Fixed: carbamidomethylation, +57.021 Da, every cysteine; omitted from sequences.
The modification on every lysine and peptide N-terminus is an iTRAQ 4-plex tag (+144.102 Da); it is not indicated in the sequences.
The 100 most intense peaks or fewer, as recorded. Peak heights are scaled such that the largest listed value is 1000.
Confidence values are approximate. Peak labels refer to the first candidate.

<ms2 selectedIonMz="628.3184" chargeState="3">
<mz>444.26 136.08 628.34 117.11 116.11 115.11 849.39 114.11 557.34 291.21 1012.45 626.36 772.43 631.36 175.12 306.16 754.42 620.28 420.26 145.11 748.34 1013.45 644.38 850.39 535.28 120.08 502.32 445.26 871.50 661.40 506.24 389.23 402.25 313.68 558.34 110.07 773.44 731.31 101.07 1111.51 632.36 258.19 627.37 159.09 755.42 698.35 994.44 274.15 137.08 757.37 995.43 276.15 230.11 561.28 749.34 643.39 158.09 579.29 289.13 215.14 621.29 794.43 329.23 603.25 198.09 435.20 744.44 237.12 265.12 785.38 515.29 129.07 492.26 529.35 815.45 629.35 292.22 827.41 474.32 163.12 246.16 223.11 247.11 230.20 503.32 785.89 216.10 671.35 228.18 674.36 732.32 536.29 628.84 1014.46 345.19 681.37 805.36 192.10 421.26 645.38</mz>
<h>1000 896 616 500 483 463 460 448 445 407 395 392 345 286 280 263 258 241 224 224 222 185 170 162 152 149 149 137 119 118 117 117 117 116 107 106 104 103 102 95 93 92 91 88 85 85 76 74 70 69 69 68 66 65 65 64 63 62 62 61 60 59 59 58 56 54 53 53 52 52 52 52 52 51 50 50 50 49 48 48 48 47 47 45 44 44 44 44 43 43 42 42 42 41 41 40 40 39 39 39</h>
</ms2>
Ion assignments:
y1 +R	175.12
y2 +M	306.16
y3 +E	435.20
y4 +A	506.24
y5 +N	620.28
y6 +Q	748.34
y7 +T	849.39
y8 +Y	1012.45
y9 +V	1111.51
b1 +I	258.19
b2 +A	329.23
b3 +D	444.26
b4 +I	557.34
b5 +S	644.38
b6 +Q	772.43
b7 +V	871.50
y1-NH3	158.09
y2-NH3	289.13
y5-NH3	603.25
y6-NH3	731.31
y8-H2O	994.44
y8-NH3	995.43
b5-H2O	626.36
b6-H2O	754.42
a1	230.20
a4	529.35
a6	744.44
int. SQ-H2O	198.09
int. SQ	216.10
int. TQ	230.11
int. YT-CO	237.12
int. YT-H2O	247.11
int. YT	265.12
imm. Q	101.07
imm. Y	136.08
cleaved tag	145.11
reporter	114.11
reporter	115.11
reporter	116.11
reporter	117.11
imm. Y M+1	137.08
b3 M+1	445.26
b4 M+1	558.34
y5 M+1	621.29
b5-H2O M+1	627.37
b5 M+1	645.38
y6-NH3 M+1	732.32
y6 M+1	749.34
b6-H2O M+1	755.42
b6 M+1	773.44
y7 M+1	850.39
y8 M+1	1013.45
y8 M+2	1014.46
Peptide matches:
  IADISQVYTQNAEMR [99%]
Modifications: only the fixed ones
Share of listed intensity explained: 70%
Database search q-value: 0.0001
From protein: Proteasome subunit alpha type-6 (Psma6, Q9QUM9)
Order not fixed by the main ion series: none

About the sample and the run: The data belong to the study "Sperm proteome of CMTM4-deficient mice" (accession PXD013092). This sample is of Mus musculus origin. Sample conditions: material: sperm; itraq mix: Cmtm4 knockout and wild type. Digestion was done with trypsin. The instrument in this experiment was Q Exactive.